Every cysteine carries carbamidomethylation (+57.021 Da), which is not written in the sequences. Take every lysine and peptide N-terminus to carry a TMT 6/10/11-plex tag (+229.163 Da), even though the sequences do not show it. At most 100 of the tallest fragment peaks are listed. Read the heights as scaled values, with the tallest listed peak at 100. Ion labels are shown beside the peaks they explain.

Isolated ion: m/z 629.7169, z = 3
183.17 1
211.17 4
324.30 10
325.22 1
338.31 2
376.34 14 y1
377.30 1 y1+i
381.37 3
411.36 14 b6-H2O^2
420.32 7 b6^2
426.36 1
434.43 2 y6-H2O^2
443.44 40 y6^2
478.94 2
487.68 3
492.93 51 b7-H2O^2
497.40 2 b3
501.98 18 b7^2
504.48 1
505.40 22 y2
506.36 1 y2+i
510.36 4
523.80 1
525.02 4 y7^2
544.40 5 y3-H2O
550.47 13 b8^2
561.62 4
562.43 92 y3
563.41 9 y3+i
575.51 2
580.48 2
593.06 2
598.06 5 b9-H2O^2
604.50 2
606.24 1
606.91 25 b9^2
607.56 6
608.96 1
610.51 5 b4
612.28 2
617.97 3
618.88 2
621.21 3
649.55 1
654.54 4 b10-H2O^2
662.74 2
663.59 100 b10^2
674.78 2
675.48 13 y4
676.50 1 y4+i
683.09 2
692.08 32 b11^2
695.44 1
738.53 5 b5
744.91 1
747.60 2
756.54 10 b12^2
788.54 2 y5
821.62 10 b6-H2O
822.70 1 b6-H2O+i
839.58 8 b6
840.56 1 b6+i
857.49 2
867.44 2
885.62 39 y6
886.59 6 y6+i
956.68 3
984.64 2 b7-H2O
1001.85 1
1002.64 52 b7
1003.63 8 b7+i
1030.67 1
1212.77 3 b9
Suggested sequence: PVAIQTYPILGEK, probability 99%
Modifications: only the fixed ones | Calculated mass: 1886.1283 Da | Error: +0.3 ppm | Explained intensity: 88% | Bonds covered: 10 of 12 | Taxon: Homo sapiens | Order not shown by the fragments: P1-A3

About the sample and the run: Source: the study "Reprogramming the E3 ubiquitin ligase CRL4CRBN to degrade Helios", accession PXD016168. Biological source: Homo sapiens. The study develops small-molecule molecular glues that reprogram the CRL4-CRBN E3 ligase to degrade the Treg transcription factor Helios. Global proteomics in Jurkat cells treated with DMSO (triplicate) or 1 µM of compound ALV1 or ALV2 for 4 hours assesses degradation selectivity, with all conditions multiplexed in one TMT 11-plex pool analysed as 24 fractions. Sample conditions: run type: fraction series; strain: Jurkat; material: cells; health: T-cell acute lymphoblastic leukemia cell line; time: 4 hours; tmt channels: vehicle (DMSO) x3, ALV1 1 µM, ALV2 1 µM; fraction: 22. The peptides result from digestion with trypsin. Instrument and fragmentation method: Orbitrap Fusion Lumos, CID. Fragment masses are of low resolution, good to about 0.5 m/z.